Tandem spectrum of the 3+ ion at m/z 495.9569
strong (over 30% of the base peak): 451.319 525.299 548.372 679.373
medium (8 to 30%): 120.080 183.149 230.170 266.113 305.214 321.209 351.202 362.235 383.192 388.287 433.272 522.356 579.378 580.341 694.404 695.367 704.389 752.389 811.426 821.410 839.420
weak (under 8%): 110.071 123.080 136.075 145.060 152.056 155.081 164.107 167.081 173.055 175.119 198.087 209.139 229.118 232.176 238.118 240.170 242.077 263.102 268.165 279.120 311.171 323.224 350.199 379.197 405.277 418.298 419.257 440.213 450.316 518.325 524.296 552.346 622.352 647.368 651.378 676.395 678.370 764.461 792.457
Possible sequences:
- [+304.2071]-GYPGLDGAK[+304.2071]	very strong
Mods: a TMTpro tag on the N-terminus and a TMTpro tag on K9; Monoisotopic mass: 1484.8484 Da; Precursor error: +0.3 ppm; Matched intensity: 55%; Species: Mus musculus
Peak identities:
immonium Y 136.075
internal-DG-28 145.060
internal-PG 155.081
internal-DG 173.055
internal-LD 229.118
internal-PGL 268.165
tag ion 305.214
b1 362.235
internal-PGLD 383.192
internal-PGLDG 440.213
y1 451.319
y2 522.356
b2 525.299
y3 579.378
b3 622.352
a4 651.378
y4-18 676.395
b4 679.373
y4 694.404
a5 764.461
b5 792.457

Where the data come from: Species: Mus musculus. Sample conditions: material: chondrocytes; extract: phosphopeptide enriched (Fe-NTA); fraction: 07. Peptides were generated by digestion with trypsin. The instrument in this experiment was Orbitrap Fusion Lumos.